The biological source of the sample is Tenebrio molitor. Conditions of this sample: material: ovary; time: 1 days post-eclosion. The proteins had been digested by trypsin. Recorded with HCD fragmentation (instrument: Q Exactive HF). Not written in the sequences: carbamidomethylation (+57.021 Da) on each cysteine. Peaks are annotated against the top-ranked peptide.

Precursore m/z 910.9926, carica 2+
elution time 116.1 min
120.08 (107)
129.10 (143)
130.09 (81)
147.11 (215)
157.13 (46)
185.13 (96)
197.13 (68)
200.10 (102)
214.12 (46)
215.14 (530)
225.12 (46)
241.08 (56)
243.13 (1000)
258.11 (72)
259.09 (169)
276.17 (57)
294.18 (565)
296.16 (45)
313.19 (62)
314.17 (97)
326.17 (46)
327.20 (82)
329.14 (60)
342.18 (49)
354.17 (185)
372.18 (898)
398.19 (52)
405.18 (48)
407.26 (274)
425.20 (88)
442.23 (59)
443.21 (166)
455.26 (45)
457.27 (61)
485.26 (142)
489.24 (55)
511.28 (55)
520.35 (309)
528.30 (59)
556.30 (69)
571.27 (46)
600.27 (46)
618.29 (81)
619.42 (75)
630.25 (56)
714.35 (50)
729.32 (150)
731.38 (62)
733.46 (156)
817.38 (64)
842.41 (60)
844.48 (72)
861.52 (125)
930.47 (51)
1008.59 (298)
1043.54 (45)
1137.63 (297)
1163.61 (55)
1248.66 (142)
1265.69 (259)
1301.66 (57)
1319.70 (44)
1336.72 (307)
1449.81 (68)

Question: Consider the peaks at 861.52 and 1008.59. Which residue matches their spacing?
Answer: A gap of 147.07 fits phenylalanine (F), residue mass 147.07.

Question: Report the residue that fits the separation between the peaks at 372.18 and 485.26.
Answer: The separation is 113.08, consistent with leucine or isoleucine (L/I) at residue mass 113.08.

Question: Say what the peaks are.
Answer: [(120.08, "imm. F"), (129.10, "y1-H2O"), (130.09, "y1-NH3"), (147.11, "y1"), (157.13, "internal-LA-CO"), (185.13, "internal-LA"), (200.10, "internal-AQ"), (214.12, "internal-NV"), (215.14, "a2"), (225.12, "b2-H2O"), (241.08, "internal-EE-H2O"), (243.13, "b2"), (258.11, "internal-QE"), (259.09, "internal-EE"), (276.17, "y2-H2O"), (294.18, "y2"), (296.16, "internal-ELA-H2O"), (313.19, "internal-LAQ"), (314.17, "internal-ELA"), (327.20, "internal-NVL"), (329.14, "internal-AQE"), (342.18, "internal-QNV"), (354.17, "b3-H2O"), (372.18, "b3"), (405.18, "internal-QEF"), (407.26, "y3"), (442.23, "internal-ELAQ"), (443.21, "internal-EELA"), (455.26, "internal-QNVL"), (457.27, "a4"), (485.26, "b4"), (489.24, "internal-FQNV"), (520.35, "y4"), (528.30, "a5"), (556.30, "b5"), (619.42, "y5"), (733.46, "y6"), (861.52, "y7"), (1008.59, "y8"), (1137.63, "y9"), (1248.66, "y10-NH3"), (1265.69, "y10"), (1319.70, "y11-NH3"), (1336.72, "y11"), (1449.81, "y12")]

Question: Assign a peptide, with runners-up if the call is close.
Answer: LEELAQEFQNVLIFK - near certain, 99%

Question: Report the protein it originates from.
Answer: Thioredoxin (A0A678NWD1), residues 42 to 56.